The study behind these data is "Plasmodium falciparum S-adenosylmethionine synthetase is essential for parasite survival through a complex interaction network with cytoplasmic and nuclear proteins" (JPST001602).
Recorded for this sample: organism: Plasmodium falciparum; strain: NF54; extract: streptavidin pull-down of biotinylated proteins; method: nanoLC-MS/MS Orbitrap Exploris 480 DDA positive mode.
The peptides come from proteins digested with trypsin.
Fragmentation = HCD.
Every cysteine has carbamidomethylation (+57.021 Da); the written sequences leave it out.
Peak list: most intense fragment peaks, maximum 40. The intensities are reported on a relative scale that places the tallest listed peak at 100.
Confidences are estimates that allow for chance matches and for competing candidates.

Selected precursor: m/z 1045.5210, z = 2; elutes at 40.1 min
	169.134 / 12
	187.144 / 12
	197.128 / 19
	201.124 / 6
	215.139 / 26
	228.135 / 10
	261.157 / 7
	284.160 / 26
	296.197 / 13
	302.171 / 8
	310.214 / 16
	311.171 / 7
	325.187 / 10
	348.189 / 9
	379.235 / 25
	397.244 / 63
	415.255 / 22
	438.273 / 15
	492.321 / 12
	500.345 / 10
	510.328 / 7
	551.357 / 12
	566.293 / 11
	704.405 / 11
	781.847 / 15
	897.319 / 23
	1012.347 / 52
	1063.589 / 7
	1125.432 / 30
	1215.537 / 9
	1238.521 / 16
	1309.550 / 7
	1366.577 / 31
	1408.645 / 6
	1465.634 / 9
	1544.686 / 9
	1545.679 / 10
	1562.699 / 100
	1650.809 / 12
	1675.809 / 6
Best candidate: ITLSLPVGALIN[+0.9840]CCDNSGGK, probability 0.98
Monoisotopic mass: 2089.0184 Da; Mass error: +4.3 ppm; Intensity explained: 80%; Measured neutral mass: 2089.027 Da
Fragment assignments: a2 at 187.144; b2-H2O at 197.128; int(LS) at 201.124; b2 at 215.139; int(VGA) at 228.135; y3 at 261.157; int(TLS-H2O) at 284.160; int(TLS) at 302.171; b3-H2O at 310.214; int(PVGA) at 325.187; y4 at 348.189; b4-H2O at 397.244; b4 at 415.255; int(PVGAL) at 438.273; b5-H2O at 510.328; int(PVGALI) at 551.357; y15²⁺ at 781.847; y8 at 897.319; y9 at 1012.347; y10 at 1125.432; y11 at 1238.521; y12 at 1309.550; y13 at 1366.577; y14 at 1465.634; y15-H2O at 1544.686; y15-NH3 at 1545.679; y15 at 1562.699